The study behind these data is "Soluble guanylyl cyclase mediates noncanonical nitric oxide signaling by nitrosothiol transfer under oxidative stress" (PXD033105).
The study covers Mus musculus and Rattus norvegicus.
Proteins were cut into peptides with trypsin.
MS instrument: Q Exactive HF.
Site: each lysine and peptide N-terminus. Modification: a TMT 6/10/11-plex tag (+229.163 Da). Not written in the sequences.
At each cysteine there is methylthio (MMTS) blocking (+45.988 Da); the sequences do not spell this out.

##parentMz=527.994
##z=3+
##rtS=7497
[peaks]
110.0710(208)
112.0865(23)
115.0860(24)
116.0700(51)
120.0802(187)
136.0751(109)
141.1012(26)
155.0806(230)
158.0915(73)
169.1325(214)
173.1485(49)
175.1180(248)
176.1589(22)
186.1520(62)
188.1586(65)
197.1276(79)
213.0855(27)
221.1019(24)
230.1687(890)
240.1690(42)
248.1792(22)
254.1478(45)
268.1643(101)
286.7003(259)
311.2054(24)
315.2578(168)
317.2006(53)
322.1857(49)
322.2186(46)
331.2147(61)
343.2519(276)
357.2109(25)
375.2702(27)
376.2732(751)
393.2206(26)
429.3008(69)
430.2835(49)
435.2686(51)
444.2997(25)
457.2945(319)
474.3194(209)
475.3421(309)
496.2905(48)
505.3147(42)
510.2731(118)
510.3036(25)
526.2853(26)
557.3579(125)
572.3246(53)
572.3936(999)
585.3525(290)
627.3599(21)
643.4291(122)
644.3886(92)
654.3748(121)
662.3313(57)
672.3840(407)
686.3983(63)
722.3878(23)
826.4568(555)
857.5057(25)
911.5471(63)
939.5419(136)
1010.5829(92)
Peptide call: LNQSPGLAPVK
Confidence: 99%
Chemical formula: C66[13C]8H126N16[15N]2O19; Theoretical neutral mass: 1580.9656 Da; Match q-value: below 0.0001; Observed mass: 1580.960 Da; Stretches of unproven order: P5-G6
Peaks accounted for: y3 = 572.3936, tag ion = 230.1687, y1 = 376.2732, b6 = 826.4568, b4 = 672.3840, b2 = 457.2945, y2 = 475.3421, b3 = 585.3525, b1 = 343.2519, y3^2 = 286.7003, PG internal = 155.0806, PV-CO internal = 169.1325, a1 = 315.2578, b7 = 939.5419, a3 = 557.3579, y4 = 643.4291, b4-H2O = 654.3748, PGL internal = 268.1643, a4 = 644.3886, b8 = 1010.5829, PV internal = 197.1276, a2 = 429.3008, a7 = 911.5471, y4^2 = 322.2186